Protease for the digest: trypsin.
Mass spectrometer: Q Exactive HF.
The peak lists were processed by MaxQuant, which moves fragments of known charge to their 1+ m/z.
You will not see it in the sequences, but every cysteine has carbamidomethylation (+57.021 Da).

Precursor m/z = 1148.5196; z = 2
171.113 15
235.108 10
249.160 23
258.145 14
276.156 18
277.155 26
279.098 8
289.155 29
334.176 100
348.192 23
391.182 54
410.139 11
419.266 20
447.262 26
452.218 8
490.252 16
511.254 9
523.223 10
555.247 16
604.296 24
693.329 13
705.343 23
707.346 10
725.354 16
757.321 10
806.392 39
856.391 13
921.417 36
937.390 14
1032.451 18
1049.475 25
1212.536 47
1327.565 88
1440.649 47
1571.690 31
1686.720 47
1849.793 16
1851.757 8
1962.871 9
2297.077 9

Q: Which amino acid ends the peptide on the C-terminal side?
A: Lysine, symbol K.

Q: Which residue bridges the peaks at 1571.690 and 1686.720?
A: They sit 115.030 apart, and that matches aspartate (D) (residue mass 115.027).

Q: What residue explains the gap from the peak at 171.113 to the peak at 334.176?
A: That is a gap of 163.063, so it matches tyrosine (Y) (residue mass 163.063).

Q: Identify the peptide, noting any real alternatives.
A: VAYLYDMIDYQDTTNVDEK (0.99)

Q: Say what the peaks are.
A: 171.11 b2 | 235.11 int AY | 249.16 int YL-CO | 258.15 y2-H2O | 276.16 y2 | 277.16 int YL | 279.10 int YD | 334.18 b3 | 348.19 int AYL | 391.18 y3 | 410.14 int YDM | 419.27 a4 | 447.26 b4 | 490.25 y4 | 511.25 int AYLY | 523.22 int LYDM | 555.25 int YLYD | 604.30 y5 | 705.34 y6 | 707.35 b6-H2O | 725.35 b6 | 806.39 y7 | 856.39 b7 | 921.42 y8 | 1032.45 y9-NH3 | 1049.48 y9 | 1212.54 y10 | 1327.57 y11 | 1440.65 y12 | 1571.69 y13 | 1686.72 y14 | 1849.79 y15 | 1962.87 y16

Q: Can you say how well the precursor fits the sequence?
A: Calculated m/z: 1148.5199; error: -0.3 ppm.

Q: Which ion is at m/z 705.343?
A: m/z 705.343 = y6; the last 6 residues (TNVDEK), charge 1+.

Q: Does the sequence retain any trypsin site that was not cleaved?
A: It has none.